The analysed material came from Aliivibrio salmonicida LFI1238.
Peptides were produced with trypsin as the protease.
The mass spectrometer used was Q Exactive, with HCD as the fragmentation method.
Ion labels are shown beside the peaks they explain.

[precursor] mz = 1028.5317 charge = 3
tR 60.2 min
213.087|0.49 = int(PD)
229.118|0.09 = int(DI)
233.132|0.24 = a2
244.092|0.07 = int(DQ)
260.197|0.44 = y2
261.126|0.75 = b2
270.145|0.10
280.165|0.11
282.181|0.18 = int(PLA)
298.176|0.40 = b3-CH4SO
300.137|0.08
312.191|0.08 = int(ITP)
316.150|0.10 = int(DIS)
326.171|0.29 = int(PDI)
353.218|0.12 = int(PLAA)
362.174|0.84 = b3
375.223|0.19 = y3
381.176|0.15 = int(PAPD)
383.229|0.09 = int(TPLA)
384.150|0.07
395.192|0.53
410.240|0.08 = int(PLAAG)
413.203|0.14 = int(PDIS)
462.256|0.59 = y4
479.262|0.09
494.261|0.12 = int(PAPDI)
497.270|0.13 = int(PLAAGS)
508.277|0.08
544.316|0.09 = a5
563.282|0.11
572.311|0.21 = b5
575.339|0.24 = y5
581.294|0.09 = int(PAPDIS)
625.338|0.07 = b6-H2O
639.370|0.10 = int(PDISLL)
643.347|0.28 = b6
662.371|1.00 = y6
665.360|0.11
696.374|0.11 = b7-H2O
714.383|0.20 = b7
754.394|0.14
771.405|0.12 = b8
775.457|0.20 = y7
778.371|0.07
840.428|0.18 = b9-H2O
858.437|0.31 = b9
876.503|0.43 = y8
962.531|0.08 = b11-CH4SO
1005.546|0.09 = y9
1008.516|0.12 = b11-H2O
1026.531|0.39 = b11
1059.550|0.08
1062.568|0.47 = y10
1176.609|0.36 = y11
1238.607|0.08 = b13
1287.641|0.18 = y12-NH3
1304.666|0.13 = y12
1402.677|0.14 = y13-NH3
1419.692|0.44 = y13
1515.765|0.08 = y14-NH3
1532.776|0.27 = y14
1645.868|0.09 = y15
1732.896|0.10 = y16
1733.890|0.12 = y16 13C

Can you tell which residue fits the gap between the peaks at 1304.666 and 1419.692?
The observed gap, 115.026, agrees with the residue mass of aspartate (D), 115.027.

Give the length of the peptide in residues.
Its length is 30 residues.

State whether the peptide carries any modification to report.
Yes. On the peptide: oxidation on M1.

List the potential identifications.
M[+15.9949]ITPLAAGSPAPDISLLDQNGETISLSDLK
Est. probability: 0.99
Other possibilities: none

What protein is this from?
thioredoxin-dependent peroxiredoxin (bcp, B6EJT4), residues 1 to 30.

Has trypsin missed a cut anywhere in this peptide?
Missed sites: 0.

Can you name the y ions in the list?
y2, y3, y4, y5, y6, y7, y8, y9, y10, y11, y12, y13, y14, y15 and y16.

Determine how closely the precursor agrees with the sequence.
The theoretical m/z is 1028.5321, which gives an error of -0.4 ppm.